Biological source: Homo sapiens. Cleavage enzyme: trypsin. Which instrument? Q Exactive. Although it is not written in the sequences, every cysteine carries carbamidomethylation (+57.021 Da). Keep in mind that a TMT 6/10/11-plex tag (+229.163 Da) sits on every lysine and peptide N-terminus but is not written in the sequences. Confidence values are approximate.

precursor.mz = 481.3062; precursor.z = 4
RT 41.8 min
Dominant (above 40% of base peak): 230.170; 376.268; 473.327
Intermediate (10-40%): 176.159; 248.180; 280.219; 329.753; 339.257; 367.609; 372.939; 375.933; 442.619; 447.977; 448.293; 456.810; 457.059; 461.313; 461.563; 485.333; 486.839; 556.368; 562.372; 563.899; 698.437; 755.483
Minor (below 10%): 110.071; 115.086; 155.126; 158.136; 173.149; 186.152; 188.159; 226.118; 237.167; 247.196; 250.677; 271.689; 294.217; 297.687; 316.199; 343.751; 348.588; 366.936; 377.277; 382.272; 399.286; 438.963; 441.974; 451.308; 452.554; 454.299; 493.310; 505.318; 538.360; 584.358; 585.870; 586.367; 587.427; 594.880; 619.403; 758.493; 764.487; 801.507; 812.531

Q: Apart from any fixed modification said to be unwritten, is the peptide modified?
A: Yes. Mods: phosphorylation on T4.

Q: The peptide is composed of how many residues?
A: 8 residues.

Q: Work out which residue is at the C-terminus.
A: It is lysine (K).

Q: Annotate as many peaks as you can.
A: 230.170: intact tag, 237.167: y2²⁺, 294.217: b1²⁺, 343.751: b2²⁺, 348.588: b3³⁺, 456.810: parent-H3PO4⁴⁺, 457.059: parent-H3PO4⁴⁺ M+1, 473.327: y2, 563.899: b4-H3PO4²⁺, 584.358: y3-NH3, 587.427: b1, 619.403: y7-H3PO4²⁺, 698.437: y4

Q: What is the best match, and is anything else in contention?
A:
- KVKT[+79.9663]PQPK (0.99)